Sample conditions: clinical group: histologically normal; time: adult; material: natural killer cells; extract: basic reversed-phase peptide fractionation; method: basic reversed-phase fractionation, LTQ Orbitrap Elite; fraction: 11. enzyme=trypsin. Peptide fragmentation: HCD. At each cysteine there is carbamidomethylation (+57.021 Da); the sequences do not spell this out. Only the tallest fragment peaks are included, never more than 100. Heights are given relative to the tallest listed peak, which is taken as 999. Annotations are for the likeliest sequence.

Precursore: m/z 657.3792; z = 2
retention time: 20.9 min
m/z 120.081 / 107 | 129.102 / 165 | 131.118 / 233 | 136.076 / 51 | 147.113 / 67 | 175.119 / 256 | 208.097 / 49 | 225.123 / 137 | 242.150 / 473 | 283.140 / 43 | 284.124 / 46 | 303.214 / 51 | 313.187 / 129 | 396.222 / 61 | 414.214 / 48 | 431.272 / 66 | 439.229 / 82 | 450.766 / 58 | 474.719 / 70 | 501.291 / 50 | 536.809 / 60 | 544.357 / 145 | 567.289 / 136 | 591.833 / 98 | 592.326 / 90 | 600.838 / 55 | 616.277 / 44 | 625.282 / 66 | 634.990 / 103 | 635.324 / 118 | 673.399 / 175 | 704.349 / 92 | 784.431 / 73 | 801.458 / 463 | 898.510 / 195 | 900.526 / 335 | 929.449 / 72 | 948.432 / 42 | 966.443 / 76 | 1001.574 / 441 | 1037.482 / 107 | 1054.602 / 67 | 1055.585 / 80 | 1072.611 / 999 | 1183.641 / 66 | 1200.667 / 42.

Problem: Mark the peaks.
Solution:
- y_1 +R, 175.119
- y_2 +K, 303.214
- y_3 +Q, 431.272
- y_4 +L, 544.357
- y_5 +E, 673.399
- y_6 +Q, 801.458
- y_7 +V, 900.526
- y_7++, 450.766
- y_8 +T, 1001.574
- y_8++, 501.291
- y_9 +A, 1072.611
- y_9++, 536.809
- y_10 +Q, 1200.667
- y_10++, 600.838
- b_2 +LQ, 242.150
- b_3 +A, 313.187
- y_6-NH3, 784.431
- y_9-H2O, 1054.602
- y_9-NH3, 1055.585
- y_10-NH3, 1183.641
- y_10-H2O++, 591.833
- y_10-NH3++, 592.326
- b_2-NH3, 225.123
- b_4-H2O, 396.222

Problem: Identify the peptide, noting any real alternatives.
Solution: LQATVQELQKR (confidence 99%)

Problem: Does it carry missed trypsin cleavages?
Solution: The missed-cleavage count is 1, with no cut after K10.

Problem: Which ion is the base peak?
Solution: Peak at m/z 1072.611, assigned y_9: the last 9 residues (ATVQELQKR), charge 1+.

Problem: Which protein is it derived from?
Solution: Coronin-1A (CORO1A, P31146), residues 440 to 450.

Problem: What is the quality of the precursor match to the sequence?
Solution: Calculated m/z: 657.3804; error: -1.9 ppm.